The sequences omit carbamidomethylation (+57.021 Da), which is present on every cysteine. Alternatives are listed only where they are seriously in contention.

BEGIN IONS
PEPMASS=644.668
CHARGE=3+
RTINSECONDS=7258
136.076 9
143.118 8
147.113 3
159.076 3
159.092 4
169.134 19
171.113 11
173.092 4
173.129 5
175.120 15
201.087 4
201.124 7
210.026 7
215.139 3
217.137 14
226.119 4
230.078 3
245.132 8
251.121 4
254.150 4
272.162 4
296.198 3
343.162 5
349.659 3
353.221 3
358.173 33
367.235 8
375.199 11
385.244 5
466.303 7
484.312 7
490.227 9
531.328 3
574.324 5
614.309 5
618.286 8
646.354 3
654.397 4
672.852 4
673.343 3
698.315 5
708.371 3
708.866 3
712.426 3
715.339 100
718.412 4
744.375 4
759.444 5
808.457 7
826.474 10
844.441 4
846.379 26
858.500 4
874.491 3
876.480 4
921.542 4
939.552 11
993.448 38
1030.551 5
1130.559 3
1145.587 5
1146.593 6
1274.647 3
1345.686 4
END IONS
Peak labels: 143.118 is a2, 171.113 is b2, 173.092 is int(AE-CO), 173.129 is int(TV-CO), 175.120 is y1, 201.087 is int(AE), 201.124 is int(TV), 215.139 is int(LT), 226.119 is int(PQ), 230.078 is int(DN), 343.162 is int(IDN), 349.659 is y6-NH3^2, 358.173 is y6^2, 367.235 is b4-H2O, 375.199 is y3, 385.244 is b4, 466.303 is b5-H2O, 484.312 is b5, 490.227 is y4, 618.286 is y5, 698.315 is y6-NH3, 712.426 is b7, 715.339 is y6, 808.457 is b8-H2O, 826.474 is b8, 846.379 is y7, 921.542 is b9-H2O, 939.552 is b9, 993.448 is y8
Possible sequences: {"VALTVIDNIFMPQDAER": "95%"}
PTMs: none
Chemical formula: C85H138N22O27S
Theoretical neutral mass: 1930.9822 Da
Matched intensity: 68%
Cleavages seen: 12 of 16
Neutral mass: 1930.982 Da
Probably mixed in: LMASLAAQDGDVIDDKLR (3+, m/z 644.34): 245.132 is b2, 531.328 is y4, 646.354 is y5, 1030.551 is y9, 1145.587 is y10

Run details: Proteins were proteolysed with trypsin. Tandem mass spectra were obtained on Q Exactive.